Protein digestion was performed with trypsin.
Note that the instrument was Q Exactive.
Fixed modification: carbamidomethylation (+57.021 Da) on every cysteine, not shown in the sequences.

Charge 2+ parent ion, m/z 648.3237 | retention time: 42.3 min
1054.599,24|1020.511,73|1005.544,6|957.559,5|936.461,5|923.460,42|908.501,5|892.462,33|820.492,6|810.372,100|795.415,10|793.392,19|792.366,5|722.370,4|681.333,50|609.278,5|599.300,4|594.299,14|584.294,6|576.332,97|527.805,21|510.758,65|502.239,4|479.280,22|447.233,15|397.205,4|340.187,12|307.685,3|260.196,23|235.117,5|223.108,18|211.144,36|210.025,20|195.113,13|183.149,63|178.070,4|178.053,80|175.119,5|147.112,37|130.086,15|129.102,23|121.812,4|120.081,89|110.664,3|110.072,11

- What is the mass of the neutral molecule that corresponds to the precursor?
  It comes to 1294.633 Da, via (m/z − 1.00728) × 2.

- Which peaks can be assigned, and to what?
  [(120.081, "imm(F)"), (175.119, "y1"), (183.149, "int PI-CO"), (211.144, "int PI"), (340.187, "int PIE"), (447.233, "y4"), (502.239, "y9-NH3²⁺"), (510.758, "y9²⁺"), (584.294, "y10²⁺"), (594.299, "y5"), (681.333, "y6"), (792.366, "y7-H2O"), (810.372, "y7"), (923.460, "y8"), (936.461, "b9"), (1020.511, "y9")]

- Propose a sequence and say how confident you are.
  AGFPIESFSGQR
Certainty: secure

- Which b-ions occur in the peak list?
  b9.